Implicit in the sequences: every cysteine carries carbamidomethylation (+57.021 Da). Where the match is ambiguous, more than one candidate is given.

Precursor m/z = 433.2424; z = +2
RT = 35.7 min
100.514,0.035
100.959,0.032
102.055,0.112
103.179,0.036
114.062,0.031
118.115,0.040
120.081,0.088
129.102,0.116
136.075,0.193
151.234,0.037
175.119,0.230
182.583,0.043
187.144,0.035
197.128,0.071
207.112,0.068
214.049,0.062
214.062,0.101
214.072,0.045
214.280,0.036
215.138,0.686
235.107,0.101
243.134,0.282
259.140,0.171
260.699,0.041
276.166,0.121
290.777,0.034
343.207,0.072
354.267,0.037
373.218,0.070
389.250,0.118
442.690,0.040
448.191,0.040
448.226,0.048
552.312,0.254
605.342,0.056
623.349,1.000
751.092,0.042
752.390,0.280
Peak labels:
ion	m/z
y5	623.349
a2	215.138
b2	243.134
y6	752.390
y4	552.312
y1	175.119
imm. Y	136.075
y2-NH3	259.140
y2	276.166
y3	389.250
imm. E	102.055
int(AY)	235.107
int(AY-CO)	207.112
y5-H2O	605.342
Putative peptide: LEAYLTR
Estimated probability: 0.99
Mods: none
Calculated monoisotopic mass: 864.4705 Da
Precursor mass error: -0.3 ppm
Matched intensity: 75%
Cleavages seen: 6 of 6
From protein: Nestin (Nes, Q6P5H2)
Residues the ladder does not order: none

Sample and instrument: The sample is from Mus musculus. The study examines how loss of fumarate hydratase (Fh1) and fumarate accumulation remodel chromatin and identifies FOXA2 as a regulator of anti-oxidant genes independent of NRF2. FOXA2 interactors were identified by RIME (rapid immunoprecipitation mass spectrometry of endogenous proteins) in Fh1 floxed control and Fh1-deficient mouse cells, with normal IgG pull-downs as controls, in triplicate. Recorded for this sample: strain: Fh1-/- clone 1 cell line; material: cells; genotype: Fh1 knockout; time: 48 hours culture; extract: RIME immunoprecipitation, on-bead tryptic digest. Protein cleavage by trypsin. Which instrument and fragmentation? Q Exactive HF and HCD.